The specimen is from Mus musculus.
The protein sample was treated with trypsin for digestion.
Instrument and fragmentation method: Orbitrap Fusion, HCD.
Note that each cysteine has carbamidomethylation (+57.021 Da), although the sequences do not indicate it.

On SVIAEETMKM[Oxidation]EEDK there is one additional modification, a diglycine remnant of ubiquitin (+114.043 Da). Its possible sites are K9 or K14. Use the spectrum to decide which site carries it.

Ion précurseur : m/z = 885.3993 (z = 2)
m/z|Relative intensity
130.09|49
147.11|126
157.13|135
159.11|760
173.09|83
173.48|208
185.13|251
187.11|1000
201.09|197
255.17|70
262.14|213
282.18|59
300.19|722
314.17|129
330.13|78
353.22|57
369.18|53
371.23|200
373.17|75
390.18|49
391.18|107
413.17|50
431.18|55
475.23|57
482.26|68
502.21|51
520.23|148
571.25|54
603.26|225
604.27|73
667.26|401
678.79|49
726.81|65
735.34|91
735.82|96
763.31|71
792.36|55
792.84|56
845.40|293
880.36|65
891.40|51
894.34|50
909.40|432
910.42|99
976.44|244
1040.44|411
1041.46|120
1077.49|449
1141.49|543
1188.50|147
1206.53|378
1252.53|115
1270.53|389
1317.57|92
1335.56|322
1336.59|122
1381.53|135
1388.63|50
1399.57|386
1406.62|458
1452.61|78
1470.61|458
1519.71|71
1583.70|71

The observation of y2+ at 262.14, y4+ at 520.23 and y5+ at 667.26 is consistent with K9 and inconsistent with K14. The answer is K9, corresponding to SVIAEETMK[GG]M[Oxidation]EEDK.

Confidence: 99%
Marked peaks: y1-NH3+ = 130.09, y1+ = 147.11, internal IA-CO = 157.13, a2+ = 159.11, internal AE-CO = 173.09, internal IA = 185.13, b2+ = 187.11, internal AE = 201.09, y2+ = 262.14, b3-H2O+ = 282.18, b3+ = 300.19, internal IAE = 314.17, internal AEE = 330.13, b4-H2O+ = 353.22, b4+ = 371.23, y3-H2O+ = 373.17, internal K[GG]M[Oxidation] = 390.18, y3+ = 391.18, internal AEET = 431.18, internal TMK[GG] = 475.23, b5-H2O+ = 482.26, y4-H2O+ = 502.21, y4+ = 520.23, y8++ = 571.25, y5-CH4SO+ = 603.26, internal ETMK[GG] = 604.27, y5+ = 667.26, y12++ = 792.36, y6-CH4SO+ = 845.40, y6+ = 909.40, y7-CH4SO+ = 976.44, y7+ = 1040.44, y8-CH4SO+ = 1077.49, y8+ = 1141.49, y9-CH4SO+ = 1206.53, y9-H2O+ = 1252.53, y9+ = 1270.53, y10-CH4SO+ = 1335.56, y10+ = 1399.57, y11-CH4SO+ = 1406.62, y11-H2O+ = 1452.61, y11+ = 1470.61, y12+ = 1583.70